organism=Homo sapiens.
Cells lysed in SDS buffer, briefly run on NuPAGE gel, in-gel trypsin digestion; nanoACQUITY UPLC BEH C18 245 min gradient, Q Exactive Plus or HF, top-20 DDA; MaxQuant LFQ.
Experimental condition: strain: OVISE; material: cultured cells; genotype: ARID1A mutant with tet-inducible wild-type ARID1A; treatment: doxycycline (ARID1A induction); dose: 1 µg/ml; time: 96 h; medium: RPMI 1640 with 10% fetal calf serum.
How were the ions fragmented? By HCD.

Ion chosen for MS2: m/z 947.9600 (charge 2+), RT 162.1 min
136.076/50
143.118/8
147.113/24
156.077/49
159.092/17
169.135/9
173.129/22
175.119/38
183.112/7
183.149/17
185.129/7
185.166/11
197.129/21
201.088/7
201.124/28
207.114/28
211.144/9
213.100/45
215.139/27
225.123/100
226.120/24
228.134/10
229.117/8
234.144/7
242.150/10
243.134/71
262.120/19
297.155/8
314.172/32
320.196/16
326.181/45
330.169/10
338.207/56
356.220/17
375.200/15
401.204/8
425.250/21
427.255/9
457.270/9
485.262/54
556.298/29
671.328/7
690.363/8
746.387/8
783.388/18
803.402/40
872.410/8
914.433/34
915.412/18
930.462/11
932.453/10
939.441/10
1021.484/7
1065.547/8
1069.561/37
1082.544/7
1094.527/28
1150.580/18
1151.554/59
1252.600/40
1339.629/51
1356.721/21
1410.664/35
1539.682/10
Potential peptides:
- [+42.0106]-LSLEASTGYQGSSFVLGH 0.99
Modifications: acetylation on the N-terminus
Intensity explained: 68%
Protein: Protein-glutamine gamma-glutamyltransferase 2 (TGM2, P21980)
Location: 117-134
Order not fixed by the main ion series: L1-S2, Y9-Q10, S12-F14
Peak annotations:
y1	156.077
y2	213.100
y3	326.181
y4	425.250
y7	746.387
y8	803.402
y10	1094.527
y11	1151.554
y12	1252.600
y13	1339.629
y14	1410.664
y15	1539.682
b2	243.134
b3	356.220
b4	485.262
b5	556.298
y9-NH3	914.433
b2-H2O	225.123
b3-H2O	338.207
b8-H2O	783.388
a2	215.139
parent-NH3++	939.441
int(SL-CO)	173.129
int(SL-H2O)	183.112
int(EA)	201.088
int(SL)	201.124
int(LEA)	314.172
int(SLE)	330.169
int(SLEA)	401.204
imm(Y)	136.076